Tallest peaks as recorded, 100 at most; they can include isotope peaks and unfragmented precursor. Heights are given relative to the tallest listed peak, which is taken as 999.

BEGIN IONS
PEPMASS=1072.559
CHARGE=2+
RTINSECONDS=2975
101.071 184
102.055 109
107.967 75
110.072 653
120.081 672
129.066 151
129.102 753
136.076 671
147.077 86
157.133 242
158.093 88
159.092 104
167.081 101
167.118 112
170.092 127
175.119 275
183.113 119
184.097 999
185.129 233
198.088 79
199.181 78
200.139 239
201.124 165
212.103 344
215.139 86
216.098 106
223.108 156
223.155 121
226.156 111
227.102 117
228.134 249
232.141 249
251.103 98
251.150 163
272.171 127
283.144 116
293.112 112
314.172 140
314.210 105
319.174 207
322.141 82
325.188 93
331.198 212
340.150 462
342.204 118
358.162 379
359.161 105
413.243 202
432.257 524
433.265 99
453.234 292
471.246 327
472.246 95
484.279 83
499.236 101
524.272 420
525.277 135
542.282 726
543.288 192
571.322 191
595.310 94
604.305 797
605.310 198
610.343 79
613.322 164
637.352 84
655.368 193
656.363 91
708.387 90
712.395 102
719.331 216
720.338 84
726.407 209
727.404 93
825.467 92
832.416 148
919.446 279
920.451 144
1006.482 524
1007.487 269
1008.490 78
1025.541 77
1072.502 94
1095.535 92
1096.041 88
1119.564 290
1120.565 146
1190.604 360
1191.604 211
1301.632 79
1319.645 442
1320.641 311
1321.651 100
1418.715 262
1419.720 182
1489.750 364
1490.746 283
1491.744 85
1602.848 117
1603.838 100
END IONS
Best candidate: AIEK[+100.0160]LAVEALSSLDGDLSGR [99%]
Modifications: succinylation on K4; Molecular formula: C91H154N24O35; Backbone bonds with an ion: 17 of 19; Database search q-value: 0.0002; Protein: Creatine kinase B-type (Ckb, Q04447); Position in protein: 153-172; Species: Mus musculus; Observed mass: 2143.103 Da; Order taken from the database: A1-I2, G15-D16
Annotated peaks: y6 at 604.31 | b4 at 542.28 | y4 at 432.26 | y10 at 1006.48 | y13 at 1319.65 | b4-H2O at 524.27 | y15 at 1489.75 | y12 at 1190.60 | int(IEK[+100.0160]) at 471.25 | y13 isotope at 1320.64 | int(IEK[+100.0160]-H2O) at 453.23 | y11 at 1119.56 | y15 isotope at 1490.75 | y9 at 919.45 | y1 at 175.12 | y10 isotope at 1007.49 | y14 at 1418.72 | y2 at 232.14 | a2 at 157.13 | b2 at 185.13 | y7 at 719.33 | y12 isotope at 1191.60 | b6 at 726.41 | y3 at 319.17 | int(K[+100.0160]LA) at 413.24 | y6 isotope at 605.31 | b5 at 655.37 | b4 isotope at 543.29 | y14 isotope at 1419.72 | y8 at 832.42 | y11 isotope at 1120.57 | y9 isotope at 920.45 | b3 at 314.17 | b4-H2O isotope at 525.28 | y16 at 1602.85 | b2-H2O at 167.12 | Imm-E at 102.06 | y13 2nd isotope at 1321.65 | y4 isotope at 433.27 | int(IEK[+100.0160]) isotope at 472.25 | b7 at 825.47 | b6-H2O at 708.39 | y1-NH3 at 158.09 | y15 2nd isotope at 1491.74 | y7 isotope at 720.34 | b5-H2O at 637.35 | y13-H2O at 1301.63 | y10 2nd isotope at 1008.49

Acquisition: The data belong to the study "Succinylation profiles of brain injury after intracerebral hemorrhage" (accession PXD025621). Origin (species): Mus musculus. Sample details: strain: C57BL/6; material: brain tissue; treatment: sham (saline injection); time: 3 days after surgery; extract: succinyllysine-enriched peptides. Proteins were proteolysed with trypsin. Precursors were fragmented using HCD; instrument: Q Exactive HF.